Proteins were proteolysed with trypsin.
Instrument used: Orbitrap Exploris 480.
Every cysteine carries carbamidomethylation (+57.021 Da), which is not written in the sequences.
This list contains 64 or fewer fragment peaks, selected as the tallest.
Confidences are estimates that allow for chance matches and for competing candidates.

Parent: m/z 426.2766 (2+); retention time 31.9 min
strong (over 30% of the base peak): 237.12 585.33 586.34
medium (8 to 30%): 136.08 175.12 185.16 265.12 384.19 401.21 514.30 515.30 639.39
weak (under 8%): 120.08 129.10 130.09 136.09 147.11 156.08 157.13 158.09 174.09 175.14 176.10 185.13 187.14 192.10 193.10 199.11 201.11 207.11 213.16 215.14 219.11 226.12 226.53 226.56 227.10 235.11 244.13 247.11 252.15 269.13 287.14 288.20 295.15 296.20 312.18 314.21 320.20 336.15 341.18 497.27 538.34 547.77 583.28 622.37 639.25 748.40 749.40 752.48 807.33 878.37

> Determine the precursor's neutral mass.
It is 850.539 Da, since (m/z − 1.00728) × 2 gives that value.

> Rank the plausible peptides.
VITLIHR, probability 0.90 / VLTILHR, probability 0.10
I/L variants: identical fragment masses.

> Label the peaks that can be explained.
158.09 [y1-NH3] | 175.12 [y1] | 185.16 [a2] | 213.16 [b2] | 295.15 [y2-NH3] | 296.20 [b3-H2O] | 312.18 [y2] | 314.21 [b3] | 320.20 [y5++] | 538.34 [y4] | 622.37 [y5-NH3] | 639.39 [y5] | 752.48 [y6]
Another precursor seems to contribute: TYALPER, 2+, precursor 425.23. Ions: 265.12 [b2] | 336.15 [b3] | 401.21 [y3] | 514.30 [y4] | 585.33 [y5] | 748.40 [y6]